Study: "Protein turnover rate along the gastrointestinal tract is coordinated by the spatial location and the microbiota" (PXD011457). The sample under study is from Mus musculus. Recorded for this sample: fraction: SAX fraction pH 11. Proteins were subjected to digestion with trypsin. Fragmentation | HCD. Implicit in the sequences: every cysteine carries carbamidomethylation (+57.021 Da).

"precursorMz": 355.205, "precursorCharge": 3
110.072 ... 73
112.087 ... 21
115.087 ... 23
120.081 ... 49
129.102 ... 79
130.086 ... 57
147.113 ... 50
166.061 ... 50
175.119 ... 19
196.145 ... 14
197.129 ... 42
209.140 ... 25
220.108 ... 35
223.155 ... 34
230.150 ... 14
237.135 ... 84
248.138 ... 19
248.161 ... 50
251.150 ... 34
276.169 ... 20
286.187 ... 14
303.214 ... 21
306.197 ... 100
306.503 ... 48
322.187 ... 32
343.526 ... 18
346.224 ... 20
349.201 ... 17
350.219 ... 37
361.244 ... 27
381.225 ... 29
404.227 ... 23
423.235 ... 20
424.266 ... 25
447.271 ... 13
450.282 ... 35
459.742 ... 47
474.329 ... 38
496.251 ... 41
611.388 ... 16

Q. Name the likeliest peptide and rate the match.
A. QLRDTFRK
Confidence: 99%
Runners-up: none in contention

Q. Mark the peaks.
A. {"129.10": "y1-18", "130.09": "y1-17", "147.11": "y1", "120.08": "Imm-F", "496.25": "b4-17", "450.28": "y3", "381.23": "b3-17", "112.09": "Imm-R-17", "303.21": "y2", "276.17": "y4^2", "248.14": "b4-18^2", "349.20": "precursor-18^3", "286.19": "y2-17"}

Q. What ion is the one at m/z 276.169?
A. The peak at m/z 276.169 belongs to y4^2, i.e. the last 4 residues (TFRK), charge 2+.